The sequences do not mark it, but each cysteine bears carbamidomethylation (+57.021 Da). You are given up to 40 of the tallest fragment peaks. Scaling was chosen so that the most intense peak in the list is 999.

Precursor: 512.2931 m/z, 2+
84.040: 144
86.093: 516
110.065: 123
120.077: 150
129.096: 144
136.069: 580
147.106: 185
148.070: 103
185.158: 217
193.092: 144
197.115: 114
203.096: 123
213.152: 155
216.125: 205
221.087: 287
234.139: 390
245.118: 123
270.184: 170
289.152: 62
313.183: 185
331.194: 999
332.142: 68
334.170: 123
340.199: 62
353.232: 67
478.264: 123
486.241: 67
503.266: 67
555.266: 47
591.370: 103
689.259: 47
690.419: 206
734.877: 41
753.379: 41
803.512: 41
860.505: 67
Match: YGIVLFPSK
Posterior probability: 0.99
Modifications: none | Formula: C51H78N10O12 | Monoisotopic mass: 1022.5801 Da | Matched intensity: 27% | Cleavages seen: 4 of 8 | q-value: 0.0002 | Protein match: Putative phosphoesterase YjcG (yjcG, O31629) | Location: 3-11 | Observed mass: 1022.572 Da | Order taken from the database: Y1-G2, V4-L5, P7-K9
Fragment assignments: 313.183 y3-H2O | 331.194 y3 | 334.170 b3 | 478.264 y4 | 690.419 y6 | 803.512 y7

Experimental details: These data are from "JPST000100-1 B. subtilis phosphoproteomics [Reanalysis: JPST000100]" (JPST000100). organism=Bacillus subtilis. Sample conditions: extract: phosphopeptide enrichment. Cleaved with trypsin. Run on TripleTOF 5600.